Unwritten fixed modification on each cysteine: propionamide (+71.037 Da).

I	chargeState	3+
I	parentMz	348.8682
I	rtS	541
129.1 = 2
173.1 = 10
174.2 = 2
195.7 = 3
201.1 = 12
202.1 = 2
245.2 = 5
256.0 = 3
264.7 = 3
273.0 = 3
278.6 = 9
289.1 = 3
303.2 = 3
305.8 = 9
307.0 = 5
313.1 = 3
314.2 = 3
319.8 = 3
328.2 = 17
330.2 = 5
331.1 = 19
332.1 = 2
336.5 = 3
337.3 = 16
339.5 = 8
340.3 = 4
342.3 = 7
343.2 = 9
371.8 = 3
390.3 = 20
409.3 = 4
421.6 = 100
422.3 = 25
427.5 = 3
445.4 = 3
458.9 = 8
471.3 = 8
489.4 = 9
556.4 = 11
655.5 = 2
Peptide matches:
1. RLTGQVSQR 0.98
Formula: C42H77N17O14
Monoisotopic mass: 1043.5836 Da
Measured neutral mass: 1043.583 Da
Residues whose order the peaks leave open: R1-Q5, Q8-R9
Peak assignments:
a1 129.1
y4++ 245.2
b5++ 278.6
y2 303.2
b6++ 328.2
b7++ 371.8
y3 390.3
y4 489.4
b5 556.4
b6 655.5

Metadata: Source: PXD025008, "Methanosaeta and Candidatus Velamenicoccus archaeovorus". Metaproteomics of a methanogenic limonene-degrading enrichment culture containing Methanosaeta and the Omnitrophica (OP3) epibiont Candidatus Velamenicoccus archaeovorus, to study its predatory metabolism. Two replicate cultures were split by differential centrifugation into three cell fractions (10kS cells, 100S aggregates, 100S cells), each separated by SDS-PAGE into 10 gel slices. Experimental condition: run type: fraction series; organism: Methanosaeta and Candidatus Velamenicoccus archaeovorus (enrichment culture); material: cells; medium: methanogenic medium with limonene as carbon source; extract: 10 000 S pellet (10kS cells); fraction: gel slice 10. The proteins had been digested by trypsin. Spectra were recorded on LTQ Orbitrap Velos using CID fragmentation. Low-resolution MS/MS; allow 0.5 m/z on fragment masses.